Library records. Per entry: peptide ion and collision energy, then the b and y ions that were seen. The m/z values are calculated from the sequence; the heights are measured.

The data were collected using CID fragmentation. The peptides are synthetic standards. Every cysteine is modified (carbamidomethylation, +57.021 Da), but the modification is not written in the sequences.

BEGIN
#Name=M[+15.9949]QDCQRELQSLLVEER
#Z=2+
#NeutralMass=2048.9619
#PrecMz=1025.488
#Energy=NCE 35
mz 304.16, relInt 4, id y2
mz 391.13, relInt 1, id b3
mz 433.20, relInt 2, id y3
mz 487.27, relInt 1, id y8^2+
mz 532.27, relInt 2, id y4
mz 539.23, relInt 1, id b8^2+
mz 551.16, relInt 1, id b4
mz 603.26, relInt 1, id b9^2+
mz 608.33, relInt 1, id y10^2+
mz 645.36, relInt 4, id y5
mz 646.77, relInt 1, id b10^2+
mz 679.22, relInt 1, id b5
mz 686.38, relInt 1, id y11^2+
mz 703.31, relInt 1, id b11^2+
mz 750.41, relInt 2, id y12^2+
mz 758.44, relInt 2, id y6
mz 759.86, relInt 1, id b12^2+
mz 830.43, relInt 100, id y13^2+
mz 835.32, relInt 3, id b6
mz 845.47, relInt 5, id y7
mz 887.94, relInt 9, id y14^2+
mz 938.43, relInt 1, id b15^2+
mz 964.36, relInt 4, id b7
mz 973.53, relInt 4, id y8
mz 1077.45, relInt 1, id b8
mz 1086.62, relInt 5, id y9
mz 1205.50, relInt 1, id b9
mz 1215.66, relInt 4, id y10
mz 1292.54, relInt 1, id b10
mz 1371.76, relInt 1, id y11
mz 1405.62, relInt 1, id b11
mz 1499.82, relInt 1, id y12
mz 1518.70, relInt 2, id b12
mz 1617.77, relInt 2, id b13
mz 1659.85, relInt 1, id y13
mz 1746.81, relInt 6, id b14
mz 1774.88, relInt 1, id y14
mz 1875.86, relInt 5, id b15
END

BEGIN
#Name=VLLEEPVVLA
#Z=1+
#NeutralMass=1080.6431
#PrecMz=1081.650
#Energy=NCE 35
mz 302.21, relInt 1, id y3
mz 455.29, relInt 3, id b4
mz 498.33, relInt 26, id y5
mz 584.33, relInt 3, id b5
mz 627.37, relInt 3, id y6
mz 681.38, relInt 1, id b6
mz 756.41, relInt 2, id y7
mz 780.45, relInt 22, id b7
mz 869.50, relInt 4, id y8
mz 879.52, relInt 100, id b8
mz 992.60, relInt 94, id b9
END

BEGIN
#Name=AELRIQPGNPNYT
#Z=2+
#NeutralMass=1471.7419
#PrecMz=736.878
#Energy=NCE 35
mz 283.13, relInt 2, id y2
mz 314.17, relInt 1, id b3
mz 356.21, relInt 1, id b6^2+
mz 397.17, relInt 1, id y3
mz 433.25, relInt 1, id b8^2+
mz 470.27, relInt 3, id b4
mz 490.27, relInt 1, id b9^2+
mz 494.22, relInt 38, id y4
mz 538.80, relInt 1, id b10^2+
mz 580.30, relInt 1, id y10^2+
mz 583.36, relInt 9, id b5
mz 595.82, relInt 7, id b11^2+
mz 608.27, relInt 4, id y5
mz 636.84, relInt 2, id y11^2+
mz 665.29, relInt 1, id y6
mz 677.35, relInt 97, id b12^2+
mz 701.36, relInt 1, id y12^2+
mz 711.41, relInt 100, id b6
mz 762.34, relInt 85, id y7
mz 808.47, relInt 2, id b7
mz 865.49, relInt 4, id b8
mz 890.40, relInt 7, id y8
mz 979.53, relInt 64, id b9
mz 1003.48, relInt 2, id y9
mz 1076.58, relInt 1, id b10
mz 1159.59, relInt 2, id y10
mz 1190.63, relInt 4, id b11
mz 1272.67, relInt 1, id y11
mz 1353.69, relInt 1, id b12
mz 1401.71, relInt 1, id y12
END

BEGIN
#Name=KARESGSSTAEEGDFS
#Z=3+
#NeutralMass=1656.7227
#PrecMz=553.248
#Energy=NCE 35
mz 200.14, relInt 1, id b2
mz 243.15, relInt 1, id b4^2+
mz 253.12, relInt 4, id y2
mz 286.66, relInt 1, id b5^2+
mz 315.17, relInt 1, id b6^2+
mz 356.24, relInt 1, id b3
mz 358.69, relInt 1, id b7^2+
mz 368.15, relInt 1, id y3
mz 402.20, relInt 1, id b8^2+
mz 425.17, relInt 1, id y4
mz 452.73, relInt 2, id b9^2+
mz 485.28, relInt 1, id b4
mz 488.25, relInt 7, id b10^2+
mz 552.77, relInt 1, id b11^2+
mz 572.32, relInt 1, id b5
mz 617.29, relInt 13, id b12^2+
mz 645.80, relInt 4, id b13^2+
mz 683.25, relInt 1, id y6
mz 703.31, relInt 83, id b14^2+
mz 716.37, relInt 1, id b7
mz 729.80, relInt 1, id y14^2+
mz 754.29, relInt 1, id y7
mz 765.32, relInt 1, id y15^2+
mz 776.85, relInt 100, id b15^2+
mz 803.40, relInt 1, id b8
mz 855.34, relInt 1, id y8
mz 904.45, relInt 1, id b9
mz 1104.53, relInt 1, id b11
END

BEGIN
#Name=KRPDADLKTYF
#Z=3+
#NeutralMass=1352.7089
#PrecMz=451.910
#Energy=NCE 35
mz 143.11, relInt 1, id b2^2+
mz 166.09, relInt 79, id y1
mz 249.15, relInt 21, id b4^2+
mz 279.65, relInt 1, id y4^2+
mz 284.66, relInt 8, id b5^2+
mz 285.20, relInt 8, id b2
mz 329.15, relInt 15, id y2
mz 336.19, relInt 19, id y5^2+
mz 342.18, relInt 25, id b6^2+
mz 382.26, relInt 44, id b3
mz 393.71, relInt 12, id y6^2+
mz 398.72, relInt 15, id b7^2+
mz 429.22, relInt 11, id y7^2+
mz 430.20, relInt 8, id y3
mz 462.77, relInt 12, id b8^2+
mz 486.74, relInt 6, id y8^2+
mz 497.28, relInt 8, id b4
mz 513.29, relInt 20, id b9^2+
mz 535.26, relInt 30, id y9^2+
mz 558.29, relInt 49, id y4
mz 568.32, relInt 9, id b5
mz 594.82, relInt 100, id b10^2+
mz 613.31, relInt 22, id y10^2+
mz 671.38, relInt 48, id y5
mz 683.35, relInt 8, id b6
mz 786.40, relInt 13, id y6
mz 796.43, relInt 11, id b7
mz 857.44, relInt 16, id y7
mz 924.53, relInt 2, id b8
mz 972.47, relInt 1, id y8
mz 1069.52, relInt 1, id y9
END

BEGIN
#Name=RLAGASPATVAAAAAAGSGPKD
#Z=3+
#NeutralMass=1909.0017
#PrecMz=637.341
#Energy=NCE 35
mz 235.15, relInt 1, id b5^2+
mz 252.13, relInt 1, id y5^2+
mz 262.14, relInt 2, id y2
mz 270.19, relInt 1, id b2
mz 316.16, relInt 1, id y7^2+
mz 327.19, relInt 1, id b7^2+
mz 341.23, relInt 3, id b3
mz 359.19, relInt 14, id y3
mz 387.19, relInt 2, id y9^2+
mz 398.25, relInt 3, id b4
mz 413.23, relInt 2, id b9^2+
mz 416.21, relInt 41, id y4
mz 458.23, relInt 3, id y11^2+
mz 462.77, relInt 4, id b10^2+
mz 469.29, relInt 2, id b5
mz 493.75, relInt 4, id y12^2+
mz 498.29, relInt 28, id b11^2+
mz 503.25, relInt 25, id y5
mz 533.80, relInt 39, id b12^2+
mz 543.28, relInt 5, id y13^2+
mz 556.32, relInt 10, id b6
mz 560.27, relInt 76, id y6
mz 569.32, relInt 74, id b13^2+
mz 604.84, relInt 100, id b14^2+
mz 631.30, relInt 22, id y7
mz 640.36, relInt 10, id b15^2+
mz 653.37, relInt 4, id b7
mz 675.88, relInt 65, id b16^2+
mz 677.85, relInt 3, id y16^2+
mz 702.34, relInt 28, id y8
mz 704.39, relInt 53, id b17^2+
mz 721.37, relInt 5, id y17^2+
mz 724.41, relInt 4, id b8
mz 747.90, relInt 71, id b18^2+
mz 773.38, relInt 24, id y9
mz 776.42, relInt 19, id b19^2+
mz 785.40, relInt 2, id y19^2+
mz 820.92, relInt 7, id y20^2+
mz 824.94, relInt 20, id b20^2+
mz 825.46, relInt 20, id b9
mz 844.42, relInt 14, id y10
mz 888.99, relInt 44, id b21^2+
mz 915.45, relInt 8, id y11
mz 924.53, relInt 2, id b10
mz 986.49, relInt 3, id y12
mz 995.56, relInt 4, id b11
mz 1066.60, relInt 1, id b12
mz 1137.64, relInt 1, id b13
mz 1186.61, relInt 1, id y14
mz 1208.67, relInt 1, id b14
mz 1279.71, relInt 1, id b15
mz 1354.70, relInt 1, id y16
END

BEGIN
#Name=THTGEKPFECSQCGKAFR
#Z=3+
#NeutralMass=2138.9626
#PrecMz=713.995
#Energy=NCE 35
mz 239.11, relInt 17, id b2
mz 261.16, relInt 1, id y4^2+
mz 322.19, relInt 6, id y2
mz 327.66, relInt 2, id b6^2+
mz 340.16, relInt 4, id b3
mz 376.19, relInt 2, id b7^2+
mz 393.22, relInt 6, id y3
mz 397.18, relInt 2, id b4
mz 433.72, relInt 3, id y7^2+
mz 449.72, relInt 2, id b8^2+
mz 477.23, relInt 4, id y8^2+
mz 514.25, relInt 6, id b9^2+
mz 521.32, relInt 5, id y4
mz 526.23, relInt 6, id b5
mz 557.25, relInt 10, id y9^2+
mz 578.34, relInt 12, id y5
mz 594.26, relInt 8, id b10^2+
mz 621.77, relInt 10, id y10^2+
mz 637.78, relInt 7, id b11^2+
mz 654.32, relInt 14, id b6
mz 695.31, relInt 100, id y11^2+
mz 738.37, relInt 9, id y6
mz 743.83, relInt 33, id y12^2+
mz 751.37, relInt 3, id b7
mz 781.82, relInt 5, id b13^2+
mz 807.88, relInt 21, id y13^2+
mz 810.33, relInt 3, id b14^2+
mz 866.43, relInt 8, id y7
mz 872.40, relInt 6, id y14^2+
mz 898.44, relInt 8, id b8
mz 900.91, relInt 84, id y15^2+
mz 909.90, relInt 6, id b16^2+
mz 953.46, relInt 12, id y8
mz 983.43, relInt 6, id b17^2+
mz 1019.96, relInt 1, id y17^2+
mz 1027.48, relInt 31, id b9
mz 1113.49, relInt 4, id y9
mz 1187.52, relInt 1, id b10
mz 1242.54, relInt 1, id y10
mz 1274.55, relInt 1, id b11
mz 1389.60, relInt 1, id y11
mz 1486.66, relInt 6, id y12
END

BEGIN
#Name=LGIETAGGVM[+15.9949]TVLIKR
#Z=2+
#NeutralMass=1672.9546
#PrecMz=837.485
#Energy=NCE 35
mz 284.20, relInt 3, id b3
mz 303.21, relInt 9, id y2
mz 413.24, relInt 6, id b4
mz 416.30, relInt 12, id y3
mz 488.30, relInt 2, id y8^2+
mz 514.29, relInt 5, id b5
mz 529.38, relInt 30, id y4
mz 545.33, relInt 6, id y10^2+
mz 580.84, relInt 6, id y11^2+
mz 585.32, relInt 6, id b6
mz 628.45, relInt 13, id y5
mz 631.37, relInt 29, id y12^2+
mz 642.35, relInt 4, id b7
mz 695.89, relInt 31, id y13^2+
mz 699.37, relInt 4, id b8
mz 729.50, relInt 21, id y6
mz 750.43, relInt 5, id b15^2+
mz 752.43, relInt 24, id y14^2+
mz 780.94, relInt 22, id y15^2+
mz 798.44, relInt 22, id b9
mz 876.53, relInt 29, id y7
mz 945.47, relInt 2, id b10
mz 975.60, relInt 13, id y8
mz 1032.62, relInt 37, id y9
mz 1046.52, relInt 2, id b11
mz 1089.64, relInt 100, id y10
mz 1145.59, relInt 6, id b12
mz 1160.68, relInt 42, id y11
mz 1258.67, relInt 4, id b13
mz 1261.73, relInt 27, id y12
mz 1371.76, relInt 6, id b14
mz 1390.77, relInt 6, id y13
mz 1499.85, relInt 9, id b15
mz 1560.88, relInt 1, id y15
END